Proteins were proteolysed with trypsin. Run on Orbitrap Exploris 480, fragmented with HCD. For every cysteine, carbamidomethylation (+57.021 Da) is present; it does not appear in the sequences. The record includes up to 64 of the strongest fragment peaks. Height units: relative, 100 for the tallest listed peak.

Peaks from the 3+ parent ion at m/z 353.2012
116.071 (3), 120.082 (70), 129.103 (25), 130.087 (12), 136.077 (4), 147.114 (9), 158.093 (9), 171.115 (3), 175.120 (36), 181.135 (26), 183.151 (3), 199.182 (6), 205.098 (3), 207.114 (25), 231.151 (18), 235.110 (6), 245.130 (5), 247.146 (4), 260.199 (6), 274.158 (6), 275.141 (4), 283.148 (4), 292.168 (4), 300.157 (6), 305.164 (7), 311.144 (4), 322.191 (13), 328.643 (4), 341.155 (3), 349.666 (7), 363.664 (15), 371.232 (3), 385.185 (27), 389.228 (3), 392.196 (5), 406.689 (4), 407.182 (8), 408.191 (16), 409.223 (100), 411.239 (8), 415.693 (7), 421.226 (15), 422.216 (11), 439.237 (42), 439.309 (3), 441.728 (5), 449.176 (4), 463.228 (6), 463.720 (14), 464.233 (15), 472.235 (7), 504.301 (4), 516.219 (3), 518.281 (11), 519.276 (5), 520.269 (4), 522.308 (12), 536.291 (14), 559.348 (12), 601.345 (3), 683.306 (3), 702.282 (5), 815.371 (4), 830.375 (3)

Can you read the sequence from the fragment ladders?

Precursor m/z 353.2012 at 3+ works out to 1056.582 Da neutral mass.

y ladder as read from the C-terminus, with water plus a proton (19.018) as the base:
y1 175.120: +156.102 = R
y2 322.191: +147.071 = F
y3 409.223: +87.032 = S
y4 522.308: +113.085 = L/I
Whole peptide (MH+) minus the last y ion: 535.28 = an unassigned stretch

Take a proton (1.007) as the start and read the b series from the N-terminus:
b2 292.168: +291.161 = possibly K + Y (order not shown)
b3 439.237: +147.069 = F
b4 536.291: +97.054 = P

These steps get as far as (291.161 Da)FPLSFR, leaving the gaps open. Leu and Ile weigh the same, so both are written L.

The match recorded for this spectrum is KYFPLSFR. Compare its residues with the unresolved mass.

Gap 291.161 -> KY (291.158)
Peptide mass: 1056.576 Da (calculated).

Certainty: firm, 99%
Labelled peaks: F immonium = 120.082, Y immonium = 136.077, y1-17 = 158.093, y1 = 175.120, int(SF-28) = 207.114, int(SF) = 235.110, int(FP) = 245.130, b2-18 = 274.158, b2-17 = 275.141, int(YF-28) = 283.148, b2 = 292.168, y2-17 = 305.164, int(YF) = 311.144, y2 = 322.191, y3-17 = 392.196, y3 = 409.223, a3 = 411.239, b3-18 = 421.226, b3 = 439.237, y4-18 = 504.301, b4-18 = 518.281, y4 = 522.308, b4 = 536.291, y5-18 = 601.345